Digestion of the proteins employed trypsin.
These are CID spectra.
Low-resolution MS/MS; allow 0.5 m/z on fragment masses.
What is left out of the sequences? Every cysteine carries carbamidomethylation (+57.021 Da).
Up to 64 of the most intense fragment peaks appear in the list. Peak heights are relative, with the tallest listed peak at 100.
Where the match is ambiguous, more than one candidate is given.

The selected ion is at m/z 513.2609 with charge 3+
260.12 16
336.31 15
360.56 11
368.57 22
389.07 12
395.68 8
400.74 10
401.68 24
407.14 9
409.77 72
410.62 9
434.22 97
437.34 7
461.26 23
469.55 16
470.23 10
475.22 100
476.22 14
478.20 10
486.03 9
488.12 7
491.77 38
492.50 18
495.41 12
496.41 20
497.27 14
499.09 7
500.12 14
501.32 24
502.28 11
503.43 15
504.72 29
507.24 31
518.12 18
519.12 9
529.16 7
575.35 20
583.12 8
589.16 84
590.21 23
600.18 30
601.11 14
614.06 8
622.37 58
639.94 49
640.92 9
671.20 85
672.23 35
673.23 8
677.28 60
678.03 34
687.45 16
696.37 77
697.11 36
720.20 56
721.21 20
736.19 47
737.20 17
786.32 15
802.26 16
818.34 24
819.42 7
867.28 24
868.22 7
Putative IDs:
- KAITDAAMM[Oxidation]AEELK [weak]
- KAITDAAM[Oxidation]MAEELK [weak]
Neutral mass: 1536.761 Da
Peak assignments, taking the likeliest candidate: 260.12 [y2], 336.31 [b7²⁺], 368.57 [y6²⁺], 389.07 [y3], 401.68 [b8²⁺], 434.22 [y7²⁺], 469.55 [y8²⁺], 475.22 [b9²⁺], 500.12 [y4-H2O], 507.24 [precursor-H2O³⁺], 518.12 [y4], 529.16 [b5], 575.35 [b11²⁺], 583.12 [b6-NH3], 589.16 [y5], 590.21 [y5 13C], 600.18 [b6], 601.11 [b6 13C], 639.94 [b12²⁺], 671.20 [b7], 672.23 [b7 13C], 696.37 [b13²⁺], 736.19 [y6], 737.20 [y6 13C], 802.26 [b8], 867.28 [y7], 868.22 [y7 13C]